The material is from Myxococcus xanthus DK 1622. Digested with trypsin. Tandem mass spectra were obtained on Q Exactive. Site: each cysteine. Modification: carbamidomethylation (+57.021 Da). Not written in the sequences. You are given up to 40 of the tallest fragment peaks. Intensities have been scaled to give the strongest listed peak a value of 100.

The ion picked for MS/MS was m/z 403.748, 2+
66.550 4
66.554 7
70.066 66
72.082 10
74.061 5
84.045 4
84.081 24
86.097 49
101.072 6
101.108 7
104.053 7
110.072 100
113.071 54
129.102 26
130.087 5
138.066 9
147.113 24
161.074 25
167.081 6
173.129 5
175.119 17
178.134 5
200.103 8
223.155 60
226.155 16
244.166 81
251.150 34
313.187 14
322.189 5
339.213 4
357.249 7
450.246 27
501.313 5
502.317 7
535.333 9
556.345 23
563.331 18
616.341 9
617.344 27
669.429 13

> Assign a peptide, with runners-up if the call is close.
HIAQLPK (99%)

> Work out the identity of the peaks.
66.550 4 none
66.554 7 none
70.066 66 Imm-P
72.082 10 none
74.061 5 none
84.045 4 Imm-Q-NH3
84.081 24 Imm-K-NH3
86.097 49 Imm-L/I
101.072 6 Imm-Q
101.108 7 Imm-K
104.053 7 none
110.072 100 Imm-H
113.071 54 none
129.102 26 y1-H2O
130.087 5 y1-NH3
138.066 9 none
147.113 24 y1
161.074 25 none
167.081 6 none
173.129 5 none
175.119 17 none
178.134 5 none
200.103 8 internal-AQ
223.155 60 a2
226.155 16 y2-H2O
244.166 81 y2
251.150 34 b2
313.187 14 internal-IAQ
322.189 5 b3
339.213 4 none
357.249 7 y3
450.246 27 b4
501.313 5 none
502.317 7 none
535.333 9 a5
556.345 23 y5
563.331 18 b5
616.341 9 none
617.344 27 none
669.429 13 y6